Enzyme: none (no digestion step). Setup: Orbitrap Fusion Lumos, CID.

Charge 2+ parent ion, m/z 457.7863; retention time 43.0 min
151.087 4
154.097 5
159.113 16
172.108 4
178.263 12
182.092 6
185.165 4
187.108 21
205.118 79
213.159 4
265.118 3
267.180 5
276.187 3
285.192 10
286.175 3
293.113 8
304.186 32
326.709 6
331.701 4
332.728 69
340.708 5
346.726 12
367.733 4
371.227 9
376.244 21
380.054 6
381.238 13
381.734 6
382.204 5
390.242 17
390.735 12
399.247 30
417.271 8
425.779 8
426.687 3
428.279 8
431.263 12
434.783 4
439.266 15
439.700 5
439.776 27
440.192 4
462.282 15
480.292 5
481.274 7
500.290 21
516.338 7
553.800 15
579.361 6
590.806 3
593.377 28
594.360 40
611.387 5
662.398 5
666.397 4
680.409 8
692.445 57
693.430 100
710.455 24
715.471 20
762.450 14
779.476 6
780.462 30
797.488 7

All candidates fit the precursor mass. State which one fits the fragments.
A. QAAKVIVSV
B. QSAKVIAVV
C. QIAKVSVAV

QAAKVIVSV (A).

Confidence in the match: near certain
Fragment annotation: 205.118 [y2+], 304.186 [y3+], 417.271 [y4+], 516.338 [y5+], 715.471 [y7+], 611.387 [b6+], 710.455 [b7+], 797.488 [b8+], 399.247 [b8++], 187.108 [y2-H2O+], 286.175 [y3-H2O+], 182.092 [b2-H2O+], 382.204 [b4-NH3+], 480.292 [b5-H2O+], 481.274 [b5-NH3+], 593.377 [b6-H2O+], 594.360 [b6-NH3+], 692.445 [b7-H2O+], 693.430 [b7-NH3+], 346.726 [b7-H2O++], 779.476 [b8-H2O+], 780.462 [b8-NH3+], 390.242 [b8-H2O++], 390.735 [b8-NH3++], 172.108 [a2+], 185.165 [internal VI-CO], 213.159 [internal VI]